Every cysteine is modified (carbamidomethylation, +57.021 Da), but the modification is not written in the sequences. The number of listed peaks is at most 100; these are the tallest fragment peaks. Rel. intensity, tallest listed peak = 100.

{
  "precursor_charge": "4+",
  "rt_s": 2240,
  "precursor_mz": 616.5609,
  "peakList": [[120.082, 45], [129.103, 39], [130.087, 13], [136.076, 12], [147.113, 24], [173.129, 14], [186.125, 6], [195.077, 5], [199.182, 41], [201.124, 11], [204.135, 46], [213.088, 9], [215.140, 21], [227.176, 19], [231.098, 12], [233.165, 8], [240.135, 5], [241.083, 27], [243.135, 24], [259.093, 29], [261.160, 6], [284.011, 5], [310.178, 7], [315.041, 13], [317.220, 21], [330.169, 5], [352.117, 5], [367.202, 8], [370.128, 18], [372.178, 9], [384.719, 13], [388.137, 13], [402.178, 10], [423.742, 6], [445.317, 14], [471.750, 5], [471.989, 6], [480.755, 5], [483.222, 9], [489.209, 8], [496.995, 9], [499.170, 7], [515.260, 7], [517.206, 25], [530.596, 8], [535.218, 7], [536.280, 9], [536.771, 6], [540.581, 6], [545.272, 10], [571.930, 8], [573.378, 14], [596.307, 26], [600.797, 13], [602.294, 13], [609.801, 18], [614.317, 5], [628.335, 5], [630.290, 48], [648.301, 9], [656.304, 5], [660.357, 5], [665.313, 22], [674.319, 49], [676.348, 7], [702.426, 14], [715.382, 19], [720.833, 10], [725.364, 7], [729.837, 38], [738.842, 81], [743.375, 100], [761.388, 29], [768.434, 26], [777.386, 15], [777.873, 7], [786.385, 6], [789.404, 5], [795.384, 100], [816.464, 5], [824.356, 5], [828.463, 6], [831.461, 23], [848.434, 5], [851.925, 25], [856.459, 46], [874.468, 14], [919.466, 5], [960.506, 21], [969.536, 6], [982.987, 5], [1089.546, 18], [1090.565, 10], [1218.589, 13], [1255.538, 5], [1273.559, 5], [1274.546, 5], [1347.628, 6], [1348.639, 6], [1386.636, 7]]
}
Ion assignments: {"y1": 147.113, "y2": 204.135, "y3": 317.220, "y4": 445.317, "y5": 573.378, "y7": 831.461, "y8": 960.506, "y8++": 480.755, "y9": 1089.546, "y9++": 545.272, "y10": 1218.589, "y10++": 609.801, "y11": 1347.628, "y11++": 674.319, "y12++": 738.842, "y13++": 795.384, "y13+++": 530.596, "y14++": 851.925, "b2": 227.176, "b7": 614.317, "b8": 761.388, "b9": 874.468, "y1-H2O": 129.103, "y1-NH3": 130.087, "y2-H2O": 186.125, "y8-H2O++": 471.750, "y10-H2O++": 600.797, "y11-H2O++": 665.313, "y12-H2O++": 729.837, "y13-H2O++": 786.385, "b7-H2O": 596.307, "b8-H2O": 743.375, "b9-H2O": 856.459, "b10-H2O": 969.536, "a2": 199.182, "internal LE-CO": 215.140, "internal EE-CO": 231.098, "internal FI-CO": 233.165, "internal EE-H2O": 241.083, "internal LE": 243.135, "internal EE": 259.093, "internal FI": 261.160, "internal IDT": 330.169, "internal EEE-H2O": 370.128, "internal LEE": 372.178, "internal EEE": 388.137, "imm(F)": 120.082, "y11 isotope": 1348.639}
Possible peptides:
* IIDTGGGFILEEEEEEEQKIGK (prob. 0.99)
Matched intensity: 70%; Backbone bonds with an ion: 15 of 21; Protein: DNA repair protein complementing XP-A cells (XPA, P23025); Organism: Homo sapiens; Order taken from the database: D3-G7

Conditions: The biological source of the sample is Homo sapiens. Proteolysis was carried out with trypsin. Fragmentation = HCD.